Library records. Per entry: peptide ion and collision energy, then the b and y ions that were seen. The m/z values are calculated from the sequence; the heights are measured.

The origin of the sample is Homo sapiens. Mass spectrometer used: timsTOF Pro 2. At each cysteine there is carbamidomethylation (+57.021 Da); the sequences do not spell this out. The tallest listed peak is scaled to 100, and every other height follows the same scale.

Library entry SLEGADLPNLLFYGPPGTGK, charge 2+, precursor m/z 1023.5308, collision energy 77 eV
- (204.134 : 42) y2
- (305.182 : 21) y3
- (330.166 : 29) b3
- (362.203 : 30) y4
- (458.225 : 32) b5
- (459.256 : 31) y5
- (556.309 : 100) y6
- (573.251 : 20) b6
- (613.330 : 35) y7
- (686.336 : 31) b7
- (776.394 : 54) y8
- (783.388 : 4) b8
- (923.462 : 13) y9
- (1010.515 : 24) b10
- (1036.546 : 37) y10
- (1123.599 : 27) b11
- (1149.630 : 12) y11
- (1263.673 : 14) y12
- (1270.668 : 10) b12
- (1360.726 : 28) y13
- (1433.731 : 15) b13
- (1473.810 : 20) y14
- (1490.753 : 24) b14
- (1588.837 : 15) y15
- (1716.896 : 14) y17

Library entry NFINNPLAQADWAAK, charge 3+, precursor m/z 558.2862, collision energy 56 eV
- (218.150 : 69) y2
- (262.119 : 93) b2
- (289.187 : 44) y3
- (375.203 : 100) b3
- (475.266 : 50) y4
- (489.246 : 34) b4
- (590.293 : 7) y5
- (603.289 : 60) b5
- (661.330 : 17) y6
- (700.341 : 32) b6
- (789.389 : 36) y7
- (860.426 : 49) y8
- (973.510 : 34) y9
- (1070.563 : 7) y10

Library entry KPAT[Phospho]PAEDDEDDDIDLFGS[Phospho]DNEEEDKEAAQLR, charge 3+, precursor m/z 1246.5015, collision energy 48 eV
- (175.119 : 35) y1
- (226.155 : 100) b2
- (288.203 : 15) y2
- (297.192 : 12) b3
- (408.240 : 24) y7++
- (416.262 : 19) y3
- (478.206 : 18) b4
- (487.299 : 52) y4
- (530.275 : 31) y9++
- (558.336 : 60) y5
- (567.721 : 14) b10++
- (575.259 : 7) b5
- (594.796 : 25) y10++
- (646.296 : 18) b6
- (659.318 : 18) y11++
- (682.748 : 17) b12++
- (687.378 : 39) y6
- (716.339 : 37) y12++
- (740.262 : 29) b13++
- (773.853 : 22) y13++
- (775.339 : 12) b7
- (796.804 : 27) b14++
- (815.473 : 33) y7
- (854.317 : 17) b15++
- (857.352 : 22) y14++
- (885.863 : 33) y15++
- (890.366 : 18) b8
- (910.859 : 16) b16++
- (930.500 : 43) y8
- (959.397 : 13) y16++
- (1005.392 : 22) b9
- (1015.939 : 12) y17++
- (1059.543 : 32) y9
- (1073.452 : 15) y18++
- (1129.994 : 18) y19++
- (1134.435 : 27) b10
- (1187.508 : 11) y20++
- (1188.585 : 15) y10
- (1210.938 : 6) b21++
- (1249.462 : 10) b11
- (1317.628 : 6) y11
- (1364.489 : 10) b12
- (1367.056 : 16) y23++
- (1424.569 : 17) y24++
- (1431.671 : 4) y12
- (1479.516 : 14) b13
- (1482.083 : 14) y25++
- (1546.698 : 19) y13
- (1582.123 : 21) y27++
- (1592.600 : 18) b14
- (1630.649 : 21) y28++
- (1707.627 : 16) b15
- (1713.696 : 10) y14
- (1725.651 : 18) b30++
- (1770.718 : 3) y15
- (1820.711 : 5) b16
- (1967.779 : 3) b17

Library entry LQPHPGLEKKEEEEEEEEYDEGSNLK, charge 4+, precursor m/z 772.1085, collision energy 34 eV
- (147.113 : 67) y1
- (242.150 : 100) b2
- (339.203 : 25) b3
- (374.240 : 41) y3
- (518.293 : 73) y5
- (647.336 : 61) y6
- (762.363 : 64) y7
- (925.426 : 13) y8
- (1054.469 : 36) y9
- (1422.638 : 36) y24++

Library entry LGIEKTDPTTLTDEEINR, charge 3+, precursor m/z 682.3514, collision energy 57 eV
- (171.113 : 14) b2
- (175.119 : 24) y1
- (284.197 : 29) b3
- (289.162 : 27) y2
- (402.246 : 61) y3
- (413.239 : 18) b4
- (427.735 : 11) b8++
- (478.258 : 29) b9++
- (531.289 : 53) y4
- (541.334 : 16) b5
- (635.848 : 16) b12++
- (642.382 : 16) b6
- (644.823 : 20) y11++
- (660.331 : 100) y5
- (702.336 : 15) y12++
- (757.409 : 51) b7
- (775.358 : 82) y6
- (816.907 : 16) y14++
- (854.462 : 12) b8
- (876.406 : 86) y7
- (881.429 : 5) y15++
- (955.509 : 21) b9
- (966.481 : 15) y17++
- (989.490 : 28) y8
- (1056.557 : 32) b10
- (1090.537 : 40) y9
- (1169.641 : 14) b11
- (1191.585 : 2) y10
- (1288.638 : 16) y11
- (1403.665 : 8) y12
- (1504.713 : 6) y13
- (1632.807 : 6) y14

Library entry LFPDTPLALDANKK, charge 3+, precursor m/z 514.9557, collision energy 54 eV
- (275.208 : 9) y2
- (358.213 : 23) b3
- (389.251 : 28) y3
- (460.288 : 30) y4
- (575.315 : 42) y5
- (688.399 : 22) y6
- (715.388 : 19) y13++
- (759.436 : 100) y7
- (872.520 : 35) y8
- (969.573 : 30) y9
- (1185.647 : 22) y11

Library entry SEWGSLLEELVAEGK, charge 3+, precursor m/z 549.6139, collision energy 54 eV
- (333.177 : 100) y3
- (404.214 : 68) y4
- (460.183 : 52) b4
- (503.282 : 51) y5
- (547.215 : 18) b5
- (616.366 : 61) y6
- (745.409 : 35) y7

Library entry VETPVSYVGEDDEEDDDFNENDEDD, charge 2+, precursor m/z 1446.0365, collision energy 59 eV
- (134.045 : 88) y1
- (330.166 : 85) b3
- (427.219 : 80) b4
- (526.287 : 67) b5
- (607.184 : 65) y5
- (613.319 : 59) b6
- (776.383 : 100) b7
- (850.270 : 60) y7
- (875.451 : 31) b8
- (997.338 : 63) y8
- (1176.542 : 64) b11

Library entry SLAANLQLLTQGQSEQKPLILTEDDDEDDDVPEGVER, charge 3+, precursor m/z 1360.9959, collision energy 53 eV
- (175.119 : 100) y1
- (201.123 : 28) b2
- (272.160 : 43) b3
- (304.162 : 38) y2
- (403.230 : 32) y3
- (457.241 : 26) b5
- (460.251 : 34) y4
- (570.325 : 45) b6
- (589.294 : 25) y5
- (686.347 : 87) y6
- (698.383 : 14) b7
- (785.415 : 57) y7
- (811.467 : 30) b8
- (900.442 : 36) y8
- (924.551 : 28) b9
- (974.401 : 47) y17++
- (1015.469 : 30) y9
- (1025.599 : 25) b10
- (1130.496 : 35) y10
- (1136.011 : 38) y20++
- (1200.058 : 36) y21++
- (1210.679 : 32) b12
- (1259.539 : 32) y11
- (1328.609 : 38) y23++
- (1338.738 : 32) b13
- (1372.125 : 30) y24++
- (1374.566 : 30) y12
- (1425.770 : 6) b14
- (1436.154 : 61) y25++
- (1464.665 : 38) y26++
- (1489.593 : 9) y13
- (1579.218 : 38) y28++
- (1604.619 : 15) y14
- (1635.760 : 18) y29++
- (1648.786 : 6) b30++
- (1692.302 : 39) y30++
- (1733.662 : 20) y15
- (1756.332 : 36) y31++
- (1812.874 : 36) y32++
- (1834.710 : 32) y16
- (1869.895 : 28) y33++
- (1940.932 : 43) y35++
- (1947.794 : 43) y17